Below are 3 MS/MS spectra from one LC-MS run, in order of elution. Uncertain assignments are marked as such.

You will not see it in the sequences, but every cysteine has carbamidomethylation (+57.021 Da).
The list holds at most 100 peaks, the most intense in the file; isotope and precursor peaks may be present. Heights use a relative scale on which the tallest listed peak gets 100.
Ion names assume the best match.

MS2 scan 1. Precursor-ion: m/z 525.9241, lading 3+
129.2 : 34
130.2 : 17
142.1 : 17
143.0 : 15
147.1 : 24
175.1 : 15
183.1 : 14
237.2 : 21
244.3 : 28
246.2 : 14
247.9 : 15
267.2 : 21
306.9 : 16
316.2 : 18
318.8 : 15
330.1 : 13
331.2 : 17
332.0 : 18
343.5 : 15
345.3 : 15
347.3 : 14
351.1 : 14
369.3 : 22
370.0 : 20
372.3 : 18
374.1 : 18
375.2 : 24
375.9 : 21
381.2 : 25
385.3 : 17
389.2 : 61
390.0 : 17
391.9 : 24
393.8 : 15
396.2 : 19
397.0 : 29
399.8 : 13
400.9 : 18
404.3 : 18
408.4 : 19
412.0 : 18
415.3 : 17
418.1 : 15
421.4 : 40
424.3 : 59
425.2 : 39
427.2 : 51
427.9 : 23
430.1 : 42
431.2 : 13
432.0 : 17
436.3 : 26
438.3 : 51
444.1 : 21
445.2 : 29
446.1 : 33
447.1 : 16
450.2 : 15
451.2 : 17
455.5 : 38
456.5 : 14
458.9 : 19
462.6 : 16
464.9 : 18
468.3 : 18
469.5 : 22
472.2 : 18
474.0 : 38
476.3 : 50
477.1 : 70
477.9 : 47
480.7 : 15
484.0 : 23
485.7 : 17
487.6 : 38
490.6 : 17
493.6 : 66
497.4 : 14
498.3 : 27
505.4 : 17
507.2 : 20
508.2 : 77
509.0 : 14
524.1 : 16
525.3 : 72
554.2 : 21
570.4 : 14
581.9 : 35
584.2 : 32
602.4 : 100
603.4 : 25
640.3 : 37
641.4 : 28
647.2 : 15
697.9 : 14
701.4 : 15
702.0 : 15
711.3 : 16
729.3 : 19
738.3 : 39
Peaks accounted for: a1 or y1-18 at 129.2, y1 at 147.1, b6^2 at 438.3, y12^3 at 474.0, b7^2 at 487.6, y5 at 505.4, y6 at 602.4, y6+i at 603.4, y7 at 701.4, b5 at 738.3
Peptide: RNSY(ph)HHVPLTGSK
Conf.: 0.60
Competing matches: RNS(ph)YHHVPLTGSK (confidence 0.35)
The fragments leave the site open.
Protein: GTPase-activating protein GYP5 (GYP5, Q12344)
Measured neutral mass: 1574.750 Da

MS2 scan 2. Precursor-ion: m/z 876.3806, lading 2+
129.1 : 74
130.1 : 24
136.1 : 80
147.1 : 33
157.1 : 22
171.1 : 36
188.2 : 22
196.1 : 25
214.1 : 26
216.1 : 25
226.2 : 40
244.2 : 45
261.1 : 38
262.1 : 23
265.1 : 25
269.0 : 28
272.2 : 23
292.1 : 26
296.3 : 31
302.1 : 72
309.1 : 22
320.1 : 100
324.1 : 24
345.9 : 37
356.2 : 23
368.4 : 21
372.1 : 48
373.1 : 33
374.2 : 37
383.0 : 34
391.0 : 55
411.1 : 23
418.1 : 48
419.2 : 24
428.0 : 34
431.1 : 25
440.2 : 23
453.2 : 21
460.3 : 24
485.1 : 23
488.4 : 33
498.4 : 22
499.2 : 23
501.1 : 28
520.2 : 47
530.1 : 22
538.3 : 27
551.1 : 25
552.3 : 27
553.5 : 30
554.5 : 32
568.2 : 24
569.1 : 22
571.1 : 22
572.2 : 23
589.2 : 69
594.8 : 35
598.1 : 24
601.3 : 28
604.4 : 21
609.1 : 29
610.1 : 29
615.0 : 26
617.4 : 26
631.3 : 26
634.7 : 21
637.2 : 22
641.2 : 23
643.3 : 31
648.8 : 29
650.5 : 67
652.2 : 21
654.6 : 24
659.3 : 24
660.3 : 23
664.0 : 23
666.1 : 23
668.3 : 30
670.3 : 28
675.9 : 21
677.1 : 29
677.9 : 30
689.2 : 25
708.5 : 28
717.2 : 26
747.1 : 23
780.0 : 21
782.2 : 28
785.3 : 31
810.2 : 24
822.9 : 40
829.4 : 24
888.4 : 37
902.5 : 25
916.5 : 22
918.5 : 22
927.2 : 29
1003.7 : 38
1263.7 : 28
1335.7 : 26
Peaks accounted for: y1-18 at 129.1, imm. Y at 136.1, y1 at 147.1, b2-98 at 157.1, y2 at 261.1, b3-98 at 320.1, y3-18 at 356.2, y3 at 374.2, b4-98 at 391.0, b3 at 418.1, y4 at 488.4, b5-98 at 538.3, y5 at 589.2, b6-98 at 652.2, y6 at 660.3, y9 at 888.4, y12 at 1263.7
Peptide: S(ph)SYAFNNGNGATNLNK
Conf.: 0.50
Competing matches: SS(ph)YAFNNGNGATNLNK (confidence 0.50)
The fragments leave the site open.
Protein: Deadenylation-dependent mRNA-decapping factor PAT1 (PAT1, P25644)
Measured neutral mass: 1750.747 Da

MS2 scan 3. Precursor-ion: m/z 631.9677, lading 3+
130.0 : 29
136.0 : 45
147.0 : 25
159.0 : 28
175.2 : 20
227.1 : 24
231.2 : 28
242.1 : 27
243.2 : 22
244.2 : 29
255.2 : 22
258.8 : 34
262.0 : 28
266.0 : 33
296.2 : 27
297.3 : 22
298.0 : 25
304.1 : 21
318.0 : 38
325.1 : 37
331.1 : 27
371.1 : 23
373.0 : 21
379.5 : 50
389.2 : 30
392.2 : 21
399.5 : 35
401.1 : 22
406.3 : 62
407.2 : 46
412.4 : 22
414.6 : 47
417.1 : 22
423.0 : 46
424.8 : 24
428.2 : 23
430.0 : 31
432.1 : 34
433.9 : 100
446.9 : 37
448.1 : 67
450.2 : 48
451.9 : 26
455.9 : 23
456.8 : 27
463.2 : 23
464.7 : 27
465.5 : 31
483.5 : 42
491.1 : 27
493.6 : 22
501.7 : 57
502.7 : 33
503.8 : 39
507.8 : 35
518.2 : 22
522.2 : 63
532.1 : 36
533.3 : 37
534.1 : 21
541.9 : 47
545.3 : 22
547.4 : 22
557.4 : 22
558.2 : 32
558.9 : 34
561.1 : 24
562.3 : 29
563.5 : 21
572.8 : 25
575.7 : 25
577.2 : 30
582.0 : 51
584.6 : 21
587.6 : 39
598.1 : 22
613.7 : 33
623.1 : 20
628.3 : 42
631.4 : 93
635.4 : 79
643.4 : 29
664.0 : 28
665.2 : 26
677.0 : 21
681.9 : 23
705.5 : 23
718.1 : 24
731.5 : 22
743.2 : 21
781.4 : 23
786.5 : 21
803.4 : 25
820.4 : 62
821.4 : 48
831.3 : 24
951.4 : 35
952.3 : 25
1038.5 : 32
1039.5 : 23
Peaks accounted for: y1 at 175.2, y4 at 522.2, b4 at 532.1, y5 at 635.4, y12^2 at 681.9, y13^2 at 731.5, b6 at 743.2, y7-17 at 803.4, y7 at 820.4, y8 at 951.4, y8+i at 952.3, y9 at 1038.5, y9+i at 1039.5
Peptide: KHS(ph)VPNISMNALDMTR
Conf.: 0.98
Mods: phosphorylation on S3
Monoisotopic mass: 1892.8638 Da
Protein: 6-phosphogluconolactonase-like protein 2 (SOL2, P37262)
Measured neutral mass: 1892.881 Da
Order not fixed by the main ion series: K1-S3, P5-N6, N10-A11, D13-T15

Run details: This one is from Saccharomyces cerevisiae. The proteins were cleaved with trypsin. The spectra were recorded on Orbitrap Fusion Lumos. The fragment scans are low resolution (about ±0.5 m/z).